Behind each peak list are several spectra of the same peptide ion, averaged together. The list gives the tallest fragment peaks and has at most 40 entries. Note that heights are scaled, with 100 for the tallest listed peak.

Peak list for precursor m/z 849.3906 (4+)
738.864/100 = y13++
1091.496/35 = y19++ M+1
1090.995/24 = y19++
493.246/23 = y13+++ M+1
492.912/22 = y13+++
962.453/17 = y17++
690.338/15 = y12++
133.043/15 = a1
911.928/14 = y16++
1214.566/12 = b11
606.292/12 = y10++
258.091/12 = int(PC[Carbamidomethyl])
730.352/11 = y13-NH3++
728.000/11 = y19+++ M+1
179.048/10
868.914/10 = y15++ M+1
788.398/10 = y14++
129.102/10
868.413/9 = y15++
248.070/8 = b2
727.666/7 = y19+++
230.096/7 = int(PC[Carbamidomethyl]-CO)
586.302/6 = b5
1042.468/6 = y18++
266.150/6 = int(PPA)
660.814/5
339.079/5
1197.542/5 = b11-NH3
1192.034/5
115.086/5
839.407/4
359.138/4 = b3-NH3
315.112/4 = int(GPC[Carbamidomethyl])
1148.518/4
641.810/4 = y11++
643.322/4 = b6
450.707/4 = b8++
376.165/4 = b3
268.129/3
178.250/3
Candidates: {"C[Carbamidomethyl]SKPIGPC[Carbamidomethyl]LSNPC[Carbamidomethyl]TSC[Carbamidomethyl]VPPAPC[Carbamidomethyl]TPC[Carbamidomethyl]APRPR": "99%"}
Share of listed intensity explained: 89%; Protein: Keratin, type I cuticular Ha1 (KRT31, Q15323); Location: 378-407; Stretches of unproven order: C1-S2, P4-I5, P7-C8, L9-N11, P21-R30

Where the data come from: The specimen is from Homo sapiens. Tandem mass spectra were obtained by HCD.